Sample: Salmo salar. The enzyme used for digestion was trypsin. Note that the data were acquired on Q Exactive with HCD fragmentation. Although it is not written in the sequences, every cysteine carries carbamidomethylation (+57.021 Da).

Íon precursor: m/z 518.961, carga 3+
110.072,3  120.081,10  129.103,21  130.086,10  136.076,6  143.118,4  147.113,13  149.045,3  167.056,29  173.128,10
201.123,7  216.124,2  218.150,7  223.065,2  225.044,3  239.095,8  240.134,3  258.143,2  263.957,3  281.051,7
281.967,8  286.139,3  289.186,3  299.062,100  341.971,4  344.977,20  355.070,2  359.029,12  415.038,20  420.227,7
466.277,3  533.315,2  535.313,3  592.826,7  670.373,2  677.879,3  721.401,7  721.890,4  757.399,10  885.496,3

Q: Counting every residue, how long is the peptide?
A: 15 residues.

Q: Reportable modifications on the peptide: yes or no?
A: No reportable modification.

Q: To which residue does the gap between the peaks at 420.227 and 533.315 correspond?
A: A residue mass of 113.084, that of leucine or isoleucine (L/I), matches the observed gap of 113.088.

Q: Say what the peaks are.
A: 147.113 y(1); 218.150 y(2); 289.186 y(3); 420.227 y(4); 533.315 y(5); 757.399 y(7); 535.313 y(10)^2; 592.826 y(11)^2; 677.879 y(13)^2; 721.401 y(14)^2; 201.123 b(2); 258.143 b(3); 670.373 b(7); 885.496 b(9); 129.103 y(1)-H2O; 130.086 y(1)-NH3; 240.134 b(3)-H2O; 173.128 a(2); 286.139 int(GLD); 466.277 int(LKSH); 110.072 imm(H)

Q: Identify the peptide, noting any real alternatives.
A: LSGLDALKSHIMAAK
Certainty: 99%
Also possible: -

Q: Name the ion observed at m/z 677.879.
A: Peak at m/z 677.879, assigned y(13)^2: the last 13 residues (GLDALKSHIMAAK), charge 2+.

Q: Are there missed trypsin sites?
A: Yes, 1; the enzyme did not cut after K8.

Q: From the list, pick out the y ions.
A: y1, y2, y3, y4, y5, y7, y10, y11, y13 and y14.